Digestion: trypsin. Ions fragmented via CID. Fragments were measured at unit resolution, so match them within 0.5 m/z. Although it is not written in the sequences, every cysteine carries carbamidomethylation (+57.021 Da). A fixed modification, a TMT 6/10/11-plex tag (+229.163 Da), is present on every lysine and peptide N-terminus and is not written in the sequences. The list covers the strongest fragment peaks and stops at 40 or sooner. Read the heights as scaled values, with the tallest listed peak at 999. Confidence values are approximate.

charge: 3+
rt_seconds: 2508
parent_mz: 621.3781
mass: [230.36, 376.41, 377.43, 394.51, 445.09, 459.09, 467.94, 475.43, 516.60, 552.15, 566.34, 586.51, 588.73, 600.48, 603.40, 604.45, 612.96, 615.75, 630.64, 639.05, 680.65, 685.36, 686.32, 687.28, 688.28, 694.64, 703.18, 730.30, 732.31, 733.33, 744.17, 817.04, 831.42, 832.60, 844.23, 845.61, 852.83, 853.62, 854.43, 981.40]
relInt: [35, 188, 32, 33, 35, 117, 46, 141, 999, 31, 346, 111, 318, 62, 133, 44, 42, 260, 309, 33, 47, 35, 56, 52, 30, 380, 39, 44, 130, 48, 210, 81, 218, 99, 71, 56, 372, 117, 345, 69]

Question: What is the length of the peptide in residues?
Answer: It has 10 residues.

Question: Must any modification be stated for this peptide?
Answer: No, nothing to report.

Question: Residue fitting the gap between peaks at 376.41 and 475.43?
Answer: A gap of 99.02 fits valine (V), residue mass 99.07.

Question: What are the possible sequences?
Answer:
1. KLSEDVEQVK - very high, 99%

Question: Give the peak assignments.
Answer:
376.41 y1
377.43 y1 isotope
394.51 b3^2
459.09 b4^2
475.43 y2
516.60 b5^2
566.34 b6^2
586.51 y3-NH3
603.40 y3
604.45 y3 isotope
615.75 precursor-H2O^3
630.64 b7^2
685.36 b8-H2O^2
694.64 b8^2
732.31 y4
733.33 y4 isotope
744.17 b9^2
831.42 y5
832.60 y5 isotope